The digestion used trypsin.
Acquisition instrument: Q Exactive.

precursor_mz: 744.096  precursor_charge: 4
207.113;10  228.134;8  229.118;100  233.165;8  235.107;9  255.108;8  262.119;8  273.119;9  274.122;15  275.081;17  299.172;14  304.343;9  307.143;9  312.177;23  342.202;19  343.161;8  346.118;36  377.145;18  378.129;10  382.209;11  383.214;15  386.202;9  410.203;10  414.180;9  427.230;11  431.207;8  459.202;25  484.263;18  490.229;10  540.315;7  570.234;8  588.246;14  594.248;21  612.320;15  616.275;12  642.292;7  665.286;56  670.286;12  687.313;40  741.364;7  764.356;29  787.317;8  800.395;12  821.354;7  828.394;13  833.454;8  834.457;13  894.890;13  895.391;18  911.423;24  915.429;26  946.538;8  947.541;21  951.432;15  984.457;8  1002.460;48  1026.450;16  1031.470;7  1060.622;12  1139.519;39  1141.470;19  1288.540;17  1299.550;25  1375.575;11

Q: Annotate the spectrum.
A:
y2 312.177
y3 383.214
y4 484.263
y5 612.320
y6 741.364
y7 828.394
y8 915.429
y9 1002.460
y10 1139.519
y11 1299.550
y14²⁺ 821.354
y15²⁺ 894.890
y16²⁺ 951.432
b2 229.118
b3 342.202
b5 616.275
b6 687.313
b7 800.395
b6-NH3 670.286
int(IN) 228.134
int(NSA-H2O) 255.108
int(FN) 262.119
int(NSA) 273.119
int(LC(cam)) 274.122
int(C(cam)N) 275.081
int(NAI) 299.172
int(NDL) 343.161
int(C(cam)NA) 346.118
int(FND) 377.145
int(AINS) 386.202
int(LC(cam)NA) 459.202
int(LFND) 490.229
y15²⁺+i 895.391

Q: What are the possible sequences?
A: VELC(cam)NAINSALFNDLC(cam)HSSSEQTAHR (confidence 99%)
Probable second peptide in the scan: LGANAILGVSLAVC(cam)K, charge 2, m/z 743.43; its peaks: y2 307.143, b5 427.230, b6 540.315, y8 833.454, y9 946.538